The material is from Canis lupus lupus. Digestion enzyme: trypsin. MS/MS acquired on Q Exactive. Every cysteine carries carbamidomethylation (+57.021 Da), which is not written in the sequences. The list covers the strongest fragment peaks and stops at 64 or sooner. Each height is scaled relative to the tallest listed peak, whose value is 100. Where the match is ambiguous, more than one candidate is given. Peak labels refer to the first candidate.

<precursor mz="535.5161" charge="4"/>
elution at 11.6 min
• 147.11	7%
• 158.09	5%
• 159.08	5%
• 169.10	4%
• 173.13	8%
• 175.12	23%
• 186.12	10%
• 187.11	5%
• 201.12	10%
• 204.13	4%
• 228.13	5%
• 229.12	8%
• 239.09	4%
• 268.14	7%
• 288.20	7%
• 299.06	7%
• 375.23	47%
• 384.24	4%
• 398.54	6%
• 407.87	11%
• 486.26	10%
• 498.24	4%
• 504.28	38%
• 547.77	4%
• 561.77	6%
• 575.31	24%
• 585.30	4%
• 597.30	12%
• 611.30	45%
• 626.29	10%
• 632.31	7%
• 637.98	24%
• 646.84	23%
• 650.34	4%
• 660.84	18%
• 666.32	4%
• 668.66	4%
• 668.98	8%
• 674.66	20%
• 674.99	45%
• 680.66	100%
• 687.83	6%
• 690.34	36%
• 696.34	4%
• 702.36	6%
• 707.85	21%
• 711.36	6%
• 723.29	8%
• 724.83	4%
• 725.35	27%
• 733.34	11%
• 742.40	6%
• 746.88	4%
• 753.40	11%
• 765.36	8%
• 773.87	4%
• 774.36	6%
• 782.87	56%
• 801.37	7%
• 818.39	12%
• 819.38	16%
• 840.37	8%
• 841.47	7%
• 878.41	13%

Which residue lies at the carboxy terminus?
R (arginine).

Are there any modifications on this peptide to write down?
The answer is no.

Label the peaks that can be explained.
y1 = 175.12, y2 = 288.20, y3 = 375.23, y4 = 504.28, y5 = 575.31, y6 = 690.34, y7 = 819.38, y11(2+) = 650.34, y12(2+) = 707.85, y13(2+) = 765.36, y15(2+) = 878.41, y16(3+) = 637.98, y17(3+) = 680.66, b2 = 228.13, b3 = 384.24, b6 = 725.35, b10(2+) = 611.30, b10(3+) = 407.87, b11(2+) = 660.84, b13(2+) = 782.87, b14(2+) = 818.39, y1-NH3 = 158.09, y4-H2O = 486.26, y7-H2O = 801.37, b13-H2O(2+) = 773.87, b13-NH3(2+) = 774.36, int. SL-CO = 173.13, int. SL = 201.12, int. VE = 229.12

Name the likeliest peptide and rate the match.
VQRPEDDRPQVEDAESLR (99%)

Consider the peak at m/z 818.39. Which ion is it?
The m/z 818.39 peak is b14(2+), meaning the first 14 residues (VQRPEDDRPQVEDA), charge 2+.

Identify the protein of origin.
Pyridoxal-dependent decarboxylase domain-containing protein 1 (A0A8C0RLC4), residues 777 to 794; the same sequence is also encoded elsewhere (other genes: 1).

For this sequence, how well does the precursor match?
The error is 0.0 ppm, given a calculated m/z of 535.5161.

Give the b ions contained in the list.
b2, b3, b6, b10, b11, b13 and b14.